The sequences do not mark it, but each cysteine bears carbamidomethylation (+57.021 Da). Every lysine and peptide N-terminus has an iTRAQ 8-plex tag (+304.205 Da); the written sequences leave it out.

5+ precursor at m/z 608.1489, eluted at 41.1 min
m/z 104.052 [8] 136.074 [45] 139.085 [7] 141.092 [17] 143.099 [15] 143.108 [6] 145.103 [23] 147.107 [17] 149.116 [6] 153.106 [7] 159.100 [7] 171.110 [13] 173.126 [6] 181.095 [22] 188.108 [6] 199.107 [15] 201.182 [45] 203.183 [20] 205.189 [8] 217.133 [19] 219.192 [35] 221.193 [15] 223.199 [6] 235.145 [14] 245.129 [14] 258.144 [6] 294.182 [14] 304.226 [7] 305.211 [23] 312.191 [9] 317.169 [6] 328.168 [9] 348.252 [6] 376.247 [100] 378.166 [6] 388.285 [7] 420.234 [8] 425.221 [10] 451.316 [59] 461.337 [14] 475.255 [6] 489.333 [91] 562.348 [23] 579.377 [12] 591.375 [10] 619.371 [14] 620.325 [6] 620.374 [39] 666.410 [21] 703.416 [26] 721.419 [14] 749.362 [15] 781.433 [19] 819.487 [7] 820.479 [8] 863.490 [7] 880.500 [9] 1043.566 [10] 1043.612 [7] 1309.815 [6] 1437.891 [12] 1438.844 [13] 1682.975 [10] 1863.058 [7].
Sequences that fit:
1) ALMTVGKEPFPTIYVDSQK | 99%
Modifications: only the fixed ones | Theoretical neutral mass: 3035.7134 Da | Mass error: -1.7 ppm | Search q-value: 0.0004 | From protein: Asparagine--tRNA ligase, cytoplasmic (Nars1, Q8BP47) | Position in protein: 43-61 | Organism: Mus musculus | Neutral mass: 3035.708 Da | Order taken from the database: G6-K7, P9-F10, P11-I13
Interpreted peaks:
m/z 104.052 [8][Imm-M] 136.074 [45][Imm-Y] 139.085 [7][unassigned] 141.092 [17][unassigned] 143.099 [15][unassigned] 143.108 [6][unassigned] 145.103 [23][unassigned] 147.107 [17][unassigned] 149.116 [6][unassigned] 153.106 [7][unassigned] 159.100 [7][unassigned] 171.110 [13][unassigned] 173.126 [6][unassigned] 181.095 [22][int PT-H2O] 188.108 [6][unassigned] 199.107 [15][int PT] 201.182 [45][unassigned] 203.183 [20][unassigned] 205.189 [8][unassigned] 217.133 [19][unassigned] 219.192 [35][unassigned] 221.193 [15][unassigned] 223.199 [6][unassigned] 235.145 [14][unassigned] 245.129 [14][int LM] 258.144 [6][int TVG] 294.182 [14][int PTI-H2O] 304.226 [7][unassigned] 305.211 [23][cleaved tag] 312.191 [9][int PTI] 317.169 [6][unassigned] 328.168 [9][unassigned] 348.252 [6][a1] 376.247 [100][b1] 378.166 [6][int YVD] 388.285 [7][unassigned] 420.234 [8][unassigned] 425.221 [10][unassigned] 451.316 [59][y1] 461.337 [14][a2] 475.255 [6][int PTIY] 489.333 [91][b2] 562.348 [23][y2-NH3] 579.377 [12][y2] 591.375 [10][unassigned] 619.371 [14][int GKE] 620.325 [6][unassigned] 620.374 [39][b3] 666.410 [21][y3] 703.416 [26][b4-H2O] 721.419 [14][b4] 749.362 [15][unassigned] 781.433 [19][y4] 819.487 [7][unassigned] 820.479 [8][b5] 863.490 [7][unassigned] 880.500 [9][y5] 1043.566 [10][y6] 1043.612 [7][unassigned] 1309.815 [6][b7] 1437.891 [12][unassigned] 1438.844 [13][b8] 1682.975 [10][b10] 1863.058 [7][b12-H2O].

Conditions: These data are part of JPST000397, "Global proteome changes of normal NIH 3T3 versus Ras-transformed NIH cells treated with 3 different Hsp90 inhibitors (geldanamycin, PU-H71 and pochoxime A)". Material from Mus musculus was analysed. Protein cleavage by trypsin. Source instrument: TripleTOF 5600.